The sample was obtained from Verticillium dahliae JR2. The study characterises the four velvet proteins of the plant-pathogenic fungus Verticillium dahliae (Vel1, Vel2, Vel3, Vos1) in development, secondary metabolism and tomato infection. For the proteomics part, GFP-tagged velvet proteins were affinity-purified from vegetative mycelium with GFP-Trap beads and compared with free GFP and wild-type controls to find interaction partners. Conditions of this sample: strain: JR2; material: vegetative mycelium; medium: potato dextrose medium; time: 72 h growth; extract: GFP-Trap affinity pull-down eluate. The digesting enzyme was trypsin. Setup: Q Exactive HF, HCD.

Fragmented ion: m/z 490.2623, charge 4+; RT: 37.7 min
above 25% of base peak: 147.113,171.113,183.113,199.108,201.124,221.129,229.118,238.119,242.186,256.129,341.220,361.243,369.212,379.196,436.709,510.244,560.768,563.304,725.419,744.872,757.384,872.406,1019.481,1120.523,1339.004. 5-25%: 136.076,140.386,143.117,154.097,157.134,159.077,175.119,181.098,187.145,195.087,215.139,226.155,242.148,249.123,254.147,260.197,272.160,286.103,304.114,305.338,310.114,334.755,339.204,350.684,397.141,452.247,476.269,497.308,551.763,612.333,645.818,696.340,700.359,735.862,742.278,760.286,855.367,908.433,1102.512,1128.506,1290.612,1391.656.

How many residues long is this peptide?
The peptide is 18 residues long.

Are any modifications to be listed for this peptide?
No modification to report.

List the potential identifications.
LDLKPTGLTFDGHSDTLK
Reliability: 0.99

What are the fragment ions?
201.124 [a2] | 872.406 [y8] | 757.384 [y7] | 1120.523 [y10] | 1019.481 [y9] | 221.129 [int(TF-CO)] | 563.304 [y5] | 744.872 [y14²⁺] | 147.113 [y1] | 171.113 [int(GL)] | 256.129 [int(PTG)] | 725.419 [b7] | 238.119 [int(PTG-H2O)] | 229.118 [b2] | 369.212 [int(PTGL)] | 560.768 [y10²⁺] | 242.186 [y2-H2O] | 361.243 [y3] | 379.196 [y7²⁺] | 510.244 [y9²⁺] | 436.709 [y8²⁺] | 199.108 [int(PT)] | 735.862 [y14-H2O²⁺] | 350.684 [y6²⁺] | 700.359 [y6] | 476.269 [y4] | 260.197 [y2] | 645.818 [y12²⁺] | 143.117 [int(GL-CO)] | 226.155 [int(KP)] | 696.340 [y13²⁺] | 254.147 [int(TGL-H2O)] | 181.098 [int(PT-H2O)] | 159.077 [int(TG)] | 1102.512 [y10-H2O] | 249.123 [int(TF)] | 187.145 [int(LT-CO)] | 272.160 [int(TGL)] | 310.114 [int(DGH)] | 215.139 [int(LT)] | 195.087 [int(GH)] | 551.763 [y10-H2O²⁺] | 286.103 [int(SDT-H2O)] | 304.114 [int(SDT)]